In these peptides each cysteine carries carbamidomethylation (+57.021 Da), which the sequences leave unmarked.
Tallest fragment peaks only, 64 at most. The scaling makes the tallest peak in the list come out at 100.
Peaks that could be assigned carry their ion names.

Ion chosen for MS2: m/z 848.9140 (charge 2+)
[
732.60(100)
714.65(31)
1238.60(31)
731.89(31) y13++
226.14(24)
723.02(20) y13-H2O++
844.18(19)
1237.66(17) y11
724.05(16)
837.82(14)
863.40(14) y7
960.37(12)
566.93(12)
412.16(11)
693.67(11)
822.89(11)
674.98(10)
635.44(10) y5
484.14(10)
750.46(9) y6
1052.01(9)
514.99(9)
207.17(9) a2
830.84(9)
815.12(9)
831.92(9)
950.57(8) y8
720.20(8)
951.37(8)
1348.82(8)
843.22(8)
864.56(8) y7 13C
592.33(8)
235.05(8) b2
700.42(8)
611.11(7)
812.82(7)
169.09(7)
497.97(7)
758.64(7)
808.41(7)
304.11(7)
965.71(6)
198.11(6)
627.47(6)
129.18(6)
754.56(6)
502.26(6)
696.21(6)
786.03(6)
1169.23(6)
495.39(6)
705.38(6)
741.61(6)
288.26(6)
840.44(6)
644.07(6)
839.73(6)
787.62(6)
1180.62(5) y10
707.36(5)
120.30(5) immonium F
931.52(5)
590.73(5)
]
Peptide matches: {"SFPQGETSLDALFER": "99%"}
Theoretical neutral mass: 1695.8104 Da; Mass error: +1.8 ppm; Backbone bonds with an ion: 7 of 14; From protein: Peptidoglycan binding-like domain-containing protein (TK0001_4627, A0A2N9AV43); Species: Methylorubrum extorquens; Neutral mass: 1695.813 Da; Order not fixed by the main ion series: S1-F2, P3-Q4, E6-T7, A11-R15

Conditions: Species sampled: Methylorubrum extorquens PA1. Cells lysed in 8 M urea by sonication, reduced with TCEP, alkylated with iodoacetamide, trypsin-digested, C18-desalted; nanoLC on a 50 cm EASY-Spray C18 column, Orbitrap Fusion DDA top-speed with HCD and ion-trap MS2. Sample conditions: strain: PA1; material: bacterial cells; setting: in planta (Arabidopsis thaliana phyllosphere). Peptides were produced with trypsin as the protease. Run on Orbitrap Fusion, fragmented with HCD. Low-resolution MS/MS; allow 0.5 m/z on fragment masses.